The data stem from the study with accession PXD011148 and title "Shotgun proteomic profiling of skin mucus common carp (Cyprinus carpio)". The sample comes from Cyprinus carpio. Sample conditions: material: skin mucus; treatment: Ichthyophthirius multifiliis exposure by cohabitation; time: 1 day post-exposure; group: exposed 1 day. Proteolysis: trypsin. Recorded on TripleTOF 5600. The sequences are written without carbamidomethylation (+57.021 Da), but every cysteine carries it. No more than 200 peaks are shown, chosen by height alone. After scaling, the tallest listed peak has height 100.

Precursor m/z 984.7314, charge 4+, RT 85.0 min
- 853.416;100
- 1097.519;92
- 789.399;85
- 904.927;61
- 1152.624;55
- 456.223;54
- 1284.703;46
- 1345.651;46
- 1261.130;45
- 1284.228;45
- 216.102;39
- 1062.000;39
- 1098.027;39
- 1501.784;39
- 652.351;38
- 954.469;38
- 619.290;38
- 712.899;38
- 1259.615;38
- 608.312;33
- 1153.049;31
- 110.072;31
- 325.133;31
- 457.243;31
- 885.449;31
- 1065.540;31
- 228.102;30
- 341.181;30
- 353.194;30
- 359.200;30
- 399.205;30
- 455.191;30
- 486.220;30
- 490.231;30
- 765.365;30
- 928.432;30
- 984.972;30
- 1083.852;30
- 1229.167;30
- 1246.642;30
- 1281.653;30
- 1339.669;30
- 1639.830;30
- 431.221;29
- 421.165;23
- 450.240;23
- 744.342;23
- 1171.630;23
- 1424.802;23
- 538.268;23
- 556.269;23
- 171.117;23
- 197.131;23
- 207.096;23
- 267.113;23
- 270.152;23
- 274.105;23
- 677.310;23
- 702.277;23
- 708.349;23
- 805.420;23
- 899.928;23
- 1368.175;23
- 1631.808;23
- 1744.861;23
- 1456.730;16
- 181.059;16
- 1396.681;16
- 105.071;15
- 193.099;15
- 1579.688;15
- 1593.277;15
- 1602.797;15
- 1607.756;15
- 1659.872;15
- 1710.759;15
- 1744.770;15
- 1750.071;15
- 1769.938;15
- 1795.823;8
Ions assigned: y(3) +HSR = 399.205 | y(4) +G = 456.223 | y(7) +HM[+15.9949]L = 853.416 | y(15) 2+ = 904.927 | y(16) 2+ +V = 954.469 | y(18) 2+ +SQ = 1062.000 | y(18) 3+ = 708.349 | y(19) 2+ +A = 1097.519 | y(26) 2+ = 1456.730 | y(29) 3+ +YSS = 1083.852 | y(6)-CH4SO = 652.351 | y(15)-CH4SO = 1744.861 | y(20)-NH3 2+ = 1153.049 | b(3)-H2O = 228.102 | b(4)-H2O = 341.181 | b(6)-H2O = 556.269 | b(13)-H2O = 1339.669 | H immonium = 110.072 | y(19) 2+ iso1 = 1098.027
Likeliest peptide: GSTLSQIYSSLGYSGLQASQVNEGYEHLIHM[+15.9949]LGHSR - 0.90
Formula: C170H263N49O57S
Calculated mass: 3934.8908 Da
Explained intensity: 31%
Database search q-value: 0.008
Precursor neutral mass: 3934.896 Da
Residues the ladder does not order: G1-I7, Y8-S10, L11-Q17, S19-Q20, N22-I29, H30-L32, H34-R36